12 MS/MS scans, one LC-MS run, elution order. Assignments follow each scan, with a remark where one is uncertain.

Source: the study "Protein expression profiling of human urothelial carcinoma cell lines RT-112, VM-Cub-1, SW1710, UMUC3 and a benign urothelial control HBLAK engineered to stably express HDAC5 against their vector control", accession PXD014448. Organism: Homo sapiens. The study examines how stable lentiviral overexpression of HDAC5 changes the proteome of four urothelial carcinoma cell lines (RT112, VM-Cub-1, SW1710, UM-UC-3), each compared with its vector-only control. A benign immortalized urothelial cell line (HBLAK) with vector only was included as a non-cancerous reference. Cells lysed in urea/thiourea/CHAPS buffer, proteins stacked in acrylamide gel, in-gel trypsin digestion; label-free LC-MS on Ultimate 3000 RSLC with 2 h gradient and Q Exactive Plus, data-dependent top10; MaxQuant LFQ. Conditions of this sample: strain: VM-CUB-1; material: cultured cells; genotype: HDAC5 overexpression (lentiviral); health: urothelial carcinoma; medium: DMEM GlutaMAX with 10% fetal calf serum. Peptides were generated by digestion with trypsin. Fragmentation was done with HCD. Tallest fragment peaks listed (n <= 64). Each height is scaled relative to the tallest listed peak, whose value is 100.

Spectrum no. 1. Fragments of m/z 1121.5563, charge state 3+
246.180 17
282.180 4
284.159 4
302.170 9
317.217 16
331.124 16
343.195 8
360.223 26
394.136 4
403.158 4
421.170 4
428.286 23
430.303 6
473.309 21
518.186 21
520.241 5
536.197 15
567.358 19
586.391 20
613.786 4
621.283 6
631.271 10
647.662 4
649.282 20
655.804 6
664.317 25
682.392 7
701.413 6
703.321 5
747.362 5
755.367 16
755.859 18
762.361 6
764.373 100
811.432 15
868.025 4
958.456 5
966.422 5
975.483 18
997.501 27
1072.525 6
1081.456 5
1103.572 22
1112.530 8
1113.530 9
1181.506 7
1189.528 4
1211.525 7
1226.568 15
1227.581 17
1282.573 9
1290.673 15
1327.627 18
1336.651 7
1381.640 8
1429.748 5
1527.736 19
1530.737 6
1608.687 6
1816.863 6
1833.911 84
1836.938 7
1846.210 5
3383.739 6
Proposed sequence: unassigned

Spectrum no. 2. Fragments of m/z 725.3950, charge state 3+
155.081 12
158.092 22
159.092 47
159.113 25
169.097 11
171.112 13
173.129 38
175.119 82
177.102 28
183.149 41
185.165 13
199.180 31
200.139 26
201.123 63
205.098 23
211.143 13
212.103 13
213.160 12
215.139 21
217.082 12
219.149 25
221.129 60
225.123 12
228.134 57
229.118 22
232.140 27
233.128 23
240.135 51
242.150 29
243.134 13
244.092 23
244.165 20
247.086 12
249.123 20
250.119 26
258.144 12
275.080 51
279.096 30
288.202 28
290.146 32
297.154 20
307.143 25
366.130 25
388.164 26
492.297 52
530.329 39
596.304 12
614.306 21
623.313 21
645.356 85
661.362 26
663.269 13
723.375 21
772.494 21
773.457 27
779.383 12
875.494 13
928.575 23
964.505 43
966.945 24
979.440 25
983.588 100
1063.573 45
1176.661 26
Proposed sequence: EKENLSYDLVPLKN[+0.9840]GGVGIK
Match probability: 90%
Error: +0.1 ppm
Annotation:
155.081 12 ?
158.092 22 ?
159.092 47 ?
159.113 25 y3++
169.097 11 ?
171.112 13 ?
173.129 38 ?
175.119 82 ?
177.102 28 ?
183.149 41 ?
185.165 13 ?
199.180 31 ?
200.139 26 ?
201.123 63 ?
205.098 23 ?
211.143 13 ?
212.103 13 ?
213.160 12 ?
215.139 21 ?
217.082 12 ?
219.149 25 ?
221.129 60 ?
225.123 12 ?
228.134 57 ?
229.118 22 ?
232.140 27 ?
233.128 23 ?
240.135 51 b2-H2O
242.150 29 ?
243.134 13 ?
244.092 23 ?
244.165 20 ?
247.086 12 ?
249.123 20 ?
250.119 26 ?
258.144 12 b2
275.080 51 ?
279.096 30 ?
288.202 28 ?
290.146 32 ?
297.154 20 ?
307.143 25 ?
366.130 25 internal SYD
388.164 26 ?
492.297 52 y10++
530.329 39 y6
596.304 12 b10++
614.306 21 b5
623.313 21 ?
645.356 85 y7
661.362 26 ?
663.269 13 ?
723.375 21 ?
772.494 21 ?
773.457 27 y8
779.383 12 ?
875.494 13 ?
928.575 23 ?
964.505 43 ?
966.945 24 ?
979.440 25 b8
983.588 100 y10
1063.573 45 ?
1176.661 26 ?

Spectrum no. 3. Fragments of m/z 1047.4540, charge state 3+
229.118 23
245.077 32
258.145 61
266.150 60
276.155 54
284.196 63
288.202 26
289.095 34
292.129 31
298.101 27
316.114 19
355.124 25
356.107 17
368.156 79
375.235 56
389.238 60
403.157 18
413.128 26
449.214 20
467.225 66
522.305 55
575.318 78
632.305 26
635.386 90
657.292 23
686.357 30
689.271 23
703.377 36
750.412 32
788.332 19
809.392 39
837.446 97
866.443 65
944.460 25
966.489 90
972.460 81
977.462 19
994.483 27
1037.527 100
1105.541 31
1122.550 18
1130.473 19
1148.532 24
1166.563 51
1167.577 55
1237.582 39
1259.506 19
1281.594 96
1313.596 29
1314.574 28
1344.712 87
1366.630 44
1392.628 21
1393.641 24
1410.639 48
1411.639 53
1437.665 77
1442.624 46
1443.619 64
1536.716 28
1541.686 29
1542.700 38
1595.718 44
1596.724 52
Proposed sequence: SNPSVFLC[+57.0215]QC[+57.0215]SC[+57.0215]YVAEDQQYQWLEK isolated at M+1
Match probability: 70%
Runners-up: SNPSVFLC[+57.0215]Q[+0.9840]C[+57.0215]SC[+57.0215]YVAEDQQYQWLEK - 25%
Annotation for the first candidate:
229.118 23 ?
245.077 32 ?
258.145 61 y2-H2O
266.150 60 ?
276.155 54 y2
284.196 63 ?
288.202 26 ?
289.095 34 ?
292.129 31 ?
298.101 27 internal AED-H2O
316.114 19 internal AED
355.124 25 ?
356.107 17 ?
368.156 79 b4-H2O
375.235 56 ?
389.238 60 y3
403.157 18 ?
413.128 26 ?
449.214 20 ?
467.225 66 b5-H2O
522.305 55 ?
575.318 78 y4
632.305 26 b6
635.386 90 ?
657.292 23 ?
686.357 30 y5-NH3
689.271 23 ?
703.377 36 y5
750.412 32 ?
788.332 19 ?
809.392 39 ?
837.446 97 ?
866.443 65 y6
944.460 25 ?
966.489 90 ?
972.460 81 ?
977.462 19 y7-NH3
994.483 27 y7
1037.527 100 ?
1105.541 31 y8-NH3
1122.550 18 y8
1130.473 19 ?
1148.532 24 ?
1166.563 51 ?
1167.577 55 ?
1237.582 39 y9
1259.506 19 ?
1281.594 96 ?
1313.596 29 ?
1314.574 28 ?
1344.712 87 ?
1366.630 44 y10
1392.628 21 ?
1393.641 24 ?
1410.639 48 ?
1411.639 53 ?
1437.665 77 y11
1442.624 46 ?
1443.619 64 ?
1536.716 28 y12
1541.686 29 ?
1542.700 38 ?
1595.718 44 ?
1596.724 52 ?

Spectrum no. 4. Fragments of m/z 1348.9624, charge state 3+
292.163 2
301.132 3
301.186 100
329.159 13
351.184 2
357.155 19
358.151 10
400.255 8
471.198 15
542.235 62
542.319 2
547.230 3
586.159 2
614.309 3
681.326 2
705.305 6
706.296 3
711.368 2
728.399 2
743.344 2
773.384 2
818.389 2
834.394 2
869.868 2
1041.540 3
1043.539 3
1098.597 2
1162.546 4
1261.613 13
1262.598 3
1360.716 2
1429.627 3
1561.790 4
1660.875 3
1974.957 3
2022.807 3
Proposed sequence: MAGWNAYIDNLMADGTC[+57.0215]QDAAIVGYKDSPSVWAAVPGK isolated at M+2
Match probability: 35%
Runners-up: MAGWN[+0.9840]AYIDNLMADGTC[+57.0215]QDAAIVGYKDSPSVWAAVPGK isolated at M+1 - 10%; MAGWNAYIDN[+0.9840]LMADGTC[+57.0215]QDAAIVGYKDSPSVWAAVPGK isolated at M+1 - 10%
Annotation for the first candidate:
292.163 2 ?
301.132 3 ?
301.186 100 y3
329.159 13 internal WAA
351.184 2 ?
357.155 19 ?
358.151 10 internal GWN
400.255 8 y4
471.198 15 ?
542.235 62 ?
542.319 2 ?
547.230 3 ?
586.159 2 ?
614.309 3 ?
681.326 2 ?
705.305 6 ?
706.296 3 ?
711.368 2 ?
728.399 2 y7
743.344 2 ?
773.384 2 ?
818.389 2 ?
834.394 2 ?
869.868 2 ?
1041.540 3 ?
1043.539 3 ?
1098.597 2 y11
1162.546 4 ?
1261.613 13 ?
1262.598 3 ?
1360.716 2 ?
1429.627 3 ?
1561.790 4 y15
1660.875 3 y16
1974.957 3 ?
2022.807 3 ?

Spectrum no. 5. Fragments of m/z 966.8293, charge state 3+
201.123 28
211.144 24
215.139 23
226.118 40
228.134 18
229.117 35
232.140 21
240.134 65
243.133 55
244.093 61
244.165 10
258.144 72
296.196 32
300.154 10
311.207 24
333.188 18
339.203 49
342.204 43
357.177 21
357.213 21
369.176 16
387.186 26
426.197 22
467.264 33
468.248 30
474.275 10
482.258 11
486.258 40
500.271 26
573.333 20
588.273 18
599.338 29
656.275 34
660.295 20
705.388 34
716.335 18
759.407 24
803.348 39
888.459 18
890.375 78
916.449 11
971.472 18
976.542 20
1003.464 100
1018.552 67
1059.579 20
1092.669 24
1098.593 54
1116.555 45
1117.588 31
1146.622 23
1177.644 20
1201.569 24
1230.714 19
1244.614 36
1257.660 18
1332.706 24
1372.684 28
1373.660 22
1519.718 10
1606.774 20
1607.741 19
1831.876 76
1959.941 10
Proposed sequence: SAVVELPAAVQPQSFQQILSFC[+57.0215]YTGR isolated at M+2
Match probability: 90%
Annotation:
201.123 28 internal LS
211.144 24 internal LP
215.139 23 internal EL-CO
226.118 40 internal QP
228.134 18 internal VQ
229.117 35 internal VE
232.140 21 y2
240.134 65 b3-H2O
243.133 55 internal EL
244.093 61 ?
244.165 10 ?
258.144 72 b3
296.196 32 ?
300.154 10 ?
311.207 24 ?
333.188 18 y3
339.203 49 b4-H2O
342.204 43 internal VEL
357.177 21 ?
357.213 21 b4
369.176 16 ?
387.186 26 ?
426.197 22 ?
467.264 33 internal PAAVQ
468.248 30 b5-H2O
474.275 10 ?
482.258 11 ?
486.258 40 b5
500.271 26 ?
573.333 20 ?
588.273 18 internal PQSFQ
599.338 29 b6
656.275 34 y5
660.295 20 ?
705.388 34 ?
716.335 18 internal PQSFQQ
759.407 24 ?
803.348 39 y6
888.459 18 ?
890.375 78 y7
916.449 11 y15++
971.472 18 y16-H2O++
976.542 20 ?
1003.464 100 y8
1018.552 67 ?
1059.579 20 ?
1092.669 24 ?
1098.593 54 ?
1116.555 45 y9
1117.588 31 ?
1146.622 23 ?
1177.644 20 ?
1201.569 24 ?
1230.714 19 ?
1244.614 36 y10
1257.660 18 ?
1332.706 24 ?
1372.684 28 y11
1373.660 22 ?
1519.718 10 y12
1606.774 20 y13
1607.741 19 ?
1831.876 76 y15
1959.941 10 y16

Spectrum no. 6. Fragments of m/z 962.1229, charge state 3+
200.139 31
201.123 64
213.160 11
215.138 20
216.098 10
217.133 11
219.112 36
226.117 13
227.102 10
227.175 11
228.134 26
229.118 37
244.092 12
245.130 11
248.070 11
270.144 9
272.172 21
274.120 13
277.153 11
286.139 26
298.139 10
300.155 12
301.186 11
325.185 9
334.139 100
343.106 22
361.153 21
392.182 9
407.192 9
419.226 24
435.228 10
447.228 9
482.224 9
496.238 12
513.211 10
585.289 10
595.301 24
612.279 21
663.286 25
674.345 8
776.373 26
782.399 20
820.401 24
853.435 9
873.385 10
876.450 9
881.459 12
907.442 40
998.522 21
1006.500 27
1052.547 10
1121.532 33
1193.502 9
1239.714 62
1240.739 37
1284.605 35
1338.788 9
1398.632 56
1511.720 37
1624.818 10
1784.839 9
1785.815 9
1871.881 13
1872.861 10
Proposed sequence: FADIYMASLSC[+57.0215]LLNYDVSHTFYPR isolated at M+1
Match probability: 99%
Annotation:
200.139 31 ?
201.123 64 ?
213.160 11 ?
215.138 20 ?
216.098 10 ?
217.133 11 ?
219.112 36 b2
226.117 13 ?
227.102 10 ?
227.175 11 ?
228.134 26 ?
229.118 37 ?
244.092 12 ?
245.130 11 ?
248.070 11 ?
270.144 9 ?
272.172 21 y2
274.120 13 ?
277.153 11 ?
286.139 26 ?
298.139 10 ?
300.155 12 internal ADI
301.186 11 ?
325.185 9 ?
334.139 100 b3
343.106 22 ?
361.153 21 internal LSC[+57.0215]
392.182 9 internal DIY
407.192 9 ?
419.226 24 a4
435.228 10 y3
447.228 9 b4
482.224 9 ?
496.238 12 ?
513.211 10 ?
585.289 10 ?
595.301 24 ?
612.279 21 ?
663.286 25 ?
674.345 8 ?
776.373 26 ?
782.399 20 ?
820.401 24 y6
853.435 9 ?
873.385 10 ?
876.450 9 ?
881.459 12 ?
907.442 40 y7
998.522 21 ?
1006.500 27 y8
1052.547 10 ?
1121.532 33 y9
1193.502 9 ?
1239.714 62 ?
1240.739 37 ?
1284.605 35 y10
1338.788 9 ?
1398.632 56 y11
1511.720 37 y12
1624.818 10 y13
1784.839 9 y14
1785.815 9 ?
1871.881 13 y15
1872.861 10 ?

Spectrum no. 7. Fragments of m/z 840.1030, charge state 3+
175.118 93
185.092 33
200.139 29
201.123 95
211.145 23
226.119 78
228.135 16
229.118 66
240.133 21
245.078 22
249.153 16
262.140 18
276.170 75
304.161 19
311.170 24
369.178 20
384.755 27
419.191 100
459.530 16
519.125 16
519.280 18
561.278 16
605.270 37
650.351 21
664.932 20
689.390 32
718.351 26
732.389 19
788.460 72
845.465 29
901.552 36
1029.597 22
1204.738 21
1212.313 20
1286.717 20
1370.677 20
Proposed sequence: [+57.0215]-VFDWIEANLSEQQIVSNTLVR
Match probability: 70%
Annotation:
175.118 93 y1
185.092 33 ?
200.139 29 internal NL-CO
201.123 95 internal LS
211.145 23 ?
226.119 78 ?
228.135 16 internal NL
229.118 66 ?
240.133 21 ?
245.078 22 ?
249.153 16 ?
262.140 18 ?
276.170 75 a2
304.161 19 b2
311.170 24 ?
369.178 20 ?
384.755 27 ?
419.191 100 b3
459.530 16 ?
519.125 16 ?
519.280 18 ?
561.278 16 ?
605.270 37 b4
650.351 21 ?
664.932 20 ?
689.390 32 y6
718.351 26 b5
732.389 19 ?
788.460 72 y7
845.465 29 ?
901.552 36 y8
1029.597 22 y9
1204.738 21 ?
1212.313 20 ?
1286.717 20 y11
1370.677 20 ?

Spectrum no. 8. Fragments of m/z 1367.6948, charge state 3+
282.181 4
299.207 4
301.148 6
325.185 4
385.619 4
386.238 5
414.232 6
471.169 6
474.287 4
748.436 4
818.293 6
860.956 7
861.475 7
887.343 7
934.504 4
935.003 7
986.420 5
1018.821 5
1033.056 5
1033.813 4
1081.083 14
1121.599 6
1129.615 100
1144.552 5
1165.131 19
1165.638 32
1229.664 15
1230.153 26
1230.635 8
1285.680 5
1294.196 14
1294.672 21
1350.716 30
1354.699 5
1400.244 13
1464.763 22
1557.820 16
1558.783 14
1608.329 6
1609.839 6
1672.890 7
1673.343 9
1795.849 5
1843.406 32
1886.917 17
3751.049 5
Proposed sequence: AAALSPEDETWEVLEEAPPPVFPLRPGGLPGLC[+57.0215]EWLR isolated at M+2
Match probability: 90%
Annotation:
282.181 4 ?
299.207 4 ?
301.148 6 ?
325.185 4 internal PGGL
385.619 4 ?
386.238 5 a5
414.232 6 b5
471.169 6 internal PEDE
474.287 4 y3
748.436 4 ?
818.293 6 ?
860.956 7 y15++
861.475 7 ?
887.343 7 ?
934.504 4 y16++
935.003 7 y16++ isotope
986.420 5 ?
1018.821 5 ?
1033.056 5 ?
1033.813 4 ?
1081.083 14 y19++
1121.599 6 ?
1129.615 100 y20++
1144.552 5 ?
1165.131 19 y21++
1165.638 32 y21++ isotope
1229.664 15 y22++
1230.153 26 ?
1230.635 8 ?
1285.680 5 y23-NH3++
1294.196 14 y23++
1294.672 21 ?
1350.716 30 y24++
1354.699 5 y12
1400.244 13 y25++
1464.763 22 y26++
1557.820 16 y27++
1558.783 14 ?
1608.329 6 y28++
1609.839 6 ?
1672.890 7 y29++
1673.343 9 ?
1795.849 5 ?
1843.406 32 y32++
1886.917 17 y33++
3751.049 5 ?

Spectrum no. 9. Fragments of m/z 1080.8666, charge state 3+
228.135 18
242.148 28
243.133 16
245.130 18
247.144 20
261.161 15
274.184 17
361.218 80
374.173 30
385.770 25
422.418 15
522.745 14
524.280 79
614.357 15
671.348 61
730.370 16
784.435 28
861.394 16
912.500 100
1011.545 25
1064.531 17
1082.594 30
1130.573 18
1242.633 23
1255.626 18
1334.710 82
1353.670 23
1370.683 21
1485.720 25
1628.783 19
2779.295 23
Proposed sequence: LMELAYQTLLEATTSSDQC[+57.0215]AVQLFYSVR isolated at M+3
Match probability: 65%
Runners-up: LMELAYQ[+0.9840]TLLEATTSSDQC[+57.0215]AVQLFYSVR isolated at M+2 - 25%
Annotation for the first candidate:
228.135 18 internal VQ
242.148 28 internal QL
243.133 16 internal EL
245.130 18 b2
247.144 20 ?
261.161 15 internal LF
274.184 17 y2
361.218 80 y3
374.173 30 b3
385.770 25 ?
422.418 15 ?
522.745 14 ?
524.280 79 y4
614.357 15 ?
671.348 61 y5
730.370 16 ?
784.435 28 y6
861.394 16 ?
912.500 100 ?
1011.545 25 ?
1064.531 17 ?
1082.594 30 y9
1130.573 18 ?
1242.633 23 y10
1255.626 18 ?
1334.710 82 ?
1353.670 23 ?
1370.683 21 y11
1485.720 25 y12
1628.783 19 ?
2779.295 23 ?

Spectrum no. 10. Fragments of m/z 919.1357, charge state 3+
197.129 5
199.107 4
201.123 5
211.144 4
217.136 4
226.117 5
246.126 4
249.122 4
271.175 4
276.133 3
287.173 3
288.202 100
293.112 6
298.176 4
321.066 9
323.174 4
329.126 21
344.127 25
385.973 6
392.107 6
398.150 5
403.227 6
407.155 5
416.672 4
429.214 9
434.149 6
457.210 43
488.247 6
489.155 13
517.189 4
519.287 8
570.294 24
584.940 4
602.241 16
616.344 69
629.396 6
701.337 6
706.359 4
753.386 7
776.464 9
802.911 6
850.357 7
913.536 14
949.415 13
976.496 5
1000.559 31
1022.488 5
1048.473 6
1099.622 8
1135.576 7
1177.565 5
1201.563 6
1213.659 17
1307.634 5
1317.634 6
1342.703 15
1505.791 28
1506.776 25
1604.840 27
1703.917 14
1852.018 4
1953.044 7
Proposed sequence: VTPAC[+57.0215]C[+57.0215]ITFVVYENVSHFLLDLR isolated at M+2
Match probability: 99%
Annotation:
197.129 5 ?
199.107 4 internal TP
201.123 5 b2
211.144 4 ?
217.136 4 ?
226.117 5 ?
246.126 4 ?
249.122 4 internal TF
271.175 4 y2-NH3
276.133 3 ?
287.173 3 ?
288.202 100 y2
293.112 6 internal YE
298.176 4 b3
321.066 9 internal C[+57.0215]C[+57.0215]
323.174 4 ?
329.126 21 internal PAC[+57.0215]
344.127 25 ?
385.973 6 ?
392.107 6 internal AC[+57.0215]C[+57.0215]
398.150 5 ?
403.227 6 y3
407.155 5 internal YEN
416.672 4 ?
429.214 9 ?
434.149 6 internal C[+57.0215]C[+57.0215]I
457.210 43 ?
488.247 6 ?
489.155 13 internal PAC[+57.0215]C[+57.0215]
517.189 4 ?
519.287 8 ?
570.294 24 ?
584.940 4 ?
602.241 16 internal PAC[+57.0215]C[+57.0215]I
616.344 69 ?
629.396 6 y5
701.337 6 ?
706.359 4 ?
753.386 7 y12++
776.464 9 y6
802.911 6 y13++
850.357 7 ?
913.536 14 y7
949.415 13 ?
976.496 5 ?
1000.559 31 y8
1022.488 5 ?
1048.473 6 ?
1099.622 8 y9
1135.576 7 ?
1177.565 5 ?
1201.563 6 ?
1213.659 17 y10
1307.634 5 ?
1317.634 6 ?
1342.703 15 y11
1505.791 28 y12
1506.776 25 ?
1604.840 27 y13
1703.917 14 y14
1852.018 4 ?
1953.044 7 ?

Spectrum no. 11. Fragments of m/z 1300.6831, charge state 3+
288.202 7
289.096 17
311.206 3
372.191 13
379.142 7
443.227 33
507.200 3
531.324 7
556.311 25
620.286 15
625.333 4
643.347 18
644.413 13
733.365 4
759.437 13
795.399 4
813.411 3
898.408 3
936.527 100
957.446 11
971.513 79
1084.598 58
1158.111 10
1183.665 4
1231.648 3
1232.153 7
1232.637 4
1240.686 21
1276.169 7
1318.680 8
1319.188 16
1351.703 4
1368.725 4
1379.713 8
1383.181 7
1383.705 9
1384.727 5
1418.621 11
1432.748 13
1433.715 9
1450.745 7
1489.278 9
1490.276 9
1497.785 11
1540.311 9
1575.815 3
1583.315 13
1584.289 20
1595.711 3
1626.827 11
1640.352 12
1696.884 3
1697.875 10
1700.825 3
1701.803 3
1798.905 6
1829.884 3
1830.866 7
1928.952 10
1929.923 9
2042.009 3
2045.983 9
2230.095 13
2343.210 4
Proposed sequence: AFC[+57.0215]QLISTLVESSFPSNLGAGLRPPGFDPYLQFLR isolated at M+2
Match probability: 90%
Annotation:
288.202 7 y2
289.096 17 ?
311.206 3 ?
372.191 13 ?
379.142 7 b3
443.227 33 ?
507.200 3 b4
531.324 7 ?
556.311 25 ?
620.286 15 b5
625.333 4 ?
643.347 18 ?
644.413 13 ?
733.365 4 b6
759.437 13 ?
795.399 4 ?
813.411 3 ?
898.408 3 ?
936.527 100 y7
957.446 11 ?
971.513 79 ?
1084.598 58 ?
1158.111 10 y21++
1183.665 4 ?
1231.648 3 y22++
1232.153 7 y22++ isotope
1232.637 4 ?
1240.686 21 ?
1276.169 7 ?
1318.680 8 y24++
1319.188 16 y24++ isotope
1351.703 4 ?
1368.725 4 ?
1379.713 8 ?
1383.181 7 ?
1383.705 9 ?
1384.727 5 ?
1418.621 11 ?
1432.748 13 ?
1433.715 9 ?
1450.745 7 ?
1489.278 9 y27++
1490.276 9 ?
1497.785 11 ?
1540.311 9 ?
1575.815 3 ?
1583.315 13 y29++
1584.289 20 ?
1595.711 3 ?
1626.827 11 ?
1640.352 12 ?
1696.884 3 ?
1697.875 10 ?
1700.825 3 ?
1701.803 3 ?
1798.905 6 ?
1829.884 3 ?
1830.866 7 ?
1928.952 10 ?
1929.923 9 ?
2042.009 3 ?
2045.983 9 ?
2230.095 13 ?
2343.210 4 ?

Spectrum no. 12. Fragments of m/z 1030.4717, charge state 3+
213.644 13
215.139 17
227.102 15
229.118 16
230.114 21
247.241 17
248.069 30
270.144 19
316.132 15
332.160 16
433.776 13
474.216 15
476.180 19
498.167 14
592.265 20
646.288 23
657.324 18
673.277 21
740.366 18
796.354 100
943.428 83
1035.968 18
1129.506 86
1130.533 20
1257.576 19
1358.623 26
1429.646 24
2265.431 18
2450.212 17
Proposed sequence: SC[+57.0215]IDAVEIDPSMLEVATQWFGFSQSDR isolated at M+1
Match probability: 90%
Annotation:
213.644 13 ?
215.139 17 ?
227.102 15 ?
229.118 16 internal ID
230.114 21 internal TQ
247.241 17 ?
248.069 30 b2
270.144 19 ?
316.132 15 internal PSM
332.160 16 ?
433.776 13 ?
474.216 15 ?
476.180 19 b4
498.167 14 ?
592.265 20 y5
646.288 23 b6
657.324 18 internal PSMLEV
673.277 21 ?
740.366 18 ?
796.354 100 y7
943.428 83 y8
1035.968 18 ?
1129.506 86 y9
1130.533 20 ?
1257.576 19 y10
1358.623 26 y11
1429.646 24 y12
2265.431 18 ?
2450.212 17 ?